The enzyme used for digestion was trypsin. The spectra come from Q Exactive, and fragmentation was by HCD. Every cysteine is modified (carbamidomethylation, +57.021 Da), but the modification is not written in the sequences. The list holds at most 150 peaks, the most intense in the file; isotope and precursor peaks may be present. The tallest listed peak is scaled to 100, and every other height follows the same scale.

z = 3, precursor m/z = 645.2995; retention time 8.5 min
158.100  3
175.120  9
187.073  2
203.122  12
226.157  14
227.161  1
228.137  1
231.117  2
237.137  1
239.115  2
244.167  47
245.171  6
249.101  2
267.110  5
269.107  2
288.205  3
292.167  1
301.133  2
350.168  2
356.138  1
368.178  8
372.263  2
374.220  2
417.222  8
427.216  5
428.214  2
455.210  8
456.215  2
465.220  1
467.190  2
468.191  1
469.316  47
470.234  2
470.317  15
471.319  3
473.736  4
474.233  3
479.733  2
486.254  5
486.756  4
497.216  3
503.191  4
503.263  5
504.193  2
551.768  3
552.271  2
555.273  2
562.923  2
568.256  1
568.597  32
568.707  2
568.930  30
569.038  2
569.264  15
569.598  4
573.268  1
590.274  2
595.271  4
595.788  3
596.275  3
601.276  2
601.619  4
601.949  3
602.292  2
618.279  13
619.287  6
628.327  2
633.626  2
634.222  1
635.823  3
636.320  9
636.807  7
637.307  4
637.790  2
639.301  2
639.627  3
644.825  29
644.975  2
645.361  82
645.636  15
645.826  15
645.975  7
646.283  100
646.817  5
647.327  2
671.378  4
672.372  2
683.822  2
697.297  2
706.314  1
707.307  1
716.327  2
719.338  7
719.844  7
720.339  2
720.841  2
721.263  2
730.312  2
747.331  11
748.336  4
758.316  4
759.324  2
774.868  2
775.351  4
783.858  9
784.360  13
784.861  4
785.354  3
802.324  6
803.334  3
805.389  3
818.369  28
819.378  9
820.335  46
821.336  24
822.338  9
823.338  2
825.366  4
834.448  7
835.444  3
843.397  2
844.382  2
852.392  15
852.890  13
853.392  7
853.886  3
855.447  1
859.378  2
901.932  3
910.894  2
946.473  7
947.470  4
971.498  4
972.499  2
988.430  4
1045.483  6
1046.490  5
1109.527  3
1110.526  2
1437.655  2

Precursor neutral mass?
From (m/z − 1.00728) × 3 we get 1932.877 Da.

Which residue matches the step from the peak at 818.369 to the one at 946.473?
The residue matching the gap of 128.104 is lysine (K), residue mass 128.095.

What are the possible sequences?
MVHEAEQYKAEDEAQR - 99%

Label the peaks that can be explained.
175.120 is y(1), 374.220 is y(3), 503.263 is y(4), 618.279 is y(5), 747.331 is y(6), 818.369 is y(7), 946.473 is y(8), 473.736 is y(8)^2+, 1109.527 is y(9), 555.273 is y(9)^2+, 683.822 is y(11)^2+, 1437.655 is y(12), 719.338 is y(12)^2+, 783.858 is y(13)^2+, 852.392 is y(14)^2+, 568.597 is y(14)^3+, 901.932 is y(15)^2+, 601.619 is y(15)^3+, 231.117 is b(2), 368.178 is b(3), 497.216 is b(4), 568.256 is b(5), 697.297 is b(6), 825.366 is b(7), 988.430 is b(8), 716.327 is b(12)^2+, 301.133 is y(5)-NH3^2+, 730.312 is y(6)-NH3, 465.220 is y(8)-NH3^2+, 774.868 is y(13)-H2O^2+, 775.351 is y(13)-NH3^2+, 843.397 is y(14)-H2O^2+, 350.168 is b(3)-H2O, 707.307 is b(12)-H2O^2+, 203.122 is a(2), 639.301 is precursor-H2O^3+, 639.627 is precursor-NH3^3+, 467.190 is int HEAE, 474.233 is y(8)^2+ isotope, 568.930 is y(14)^3+ isotope, 569.264 is y(14)^3+ 2nd isotope, 569.598 is y(14)^3+ 3rd isotope, 601.949 is y(15)^3+ isotope, 619.287 is y(5) isotope, 719.844 is y(12)^2+ isotope, 748.336 is y(6) isotope, 784.360 is y(13)^2+ isotope, 784.861 is y(13)^2+ 2nd isotope, 819.378 is y(7) isotope, 852.890 is y(14)^2+ isotope, 853.392 is y(14)^2+ 2nd isotope, 853.886 is y(14)^2+ 3rd isotope, 947.470 is y(8) isotope, 1110.526 is y(9) isotope
Probable second peptide in the scan: VSMHYSDPKPK, 2+, precursor 644.83. Ions: 244.167 is y(2), 372.263 is y(3), 455.210 is b(4), 469.316 is y(4), 671.378 is y(6), 820.335 is b(7), 971.498 is y(8), 1045.483 is b(9)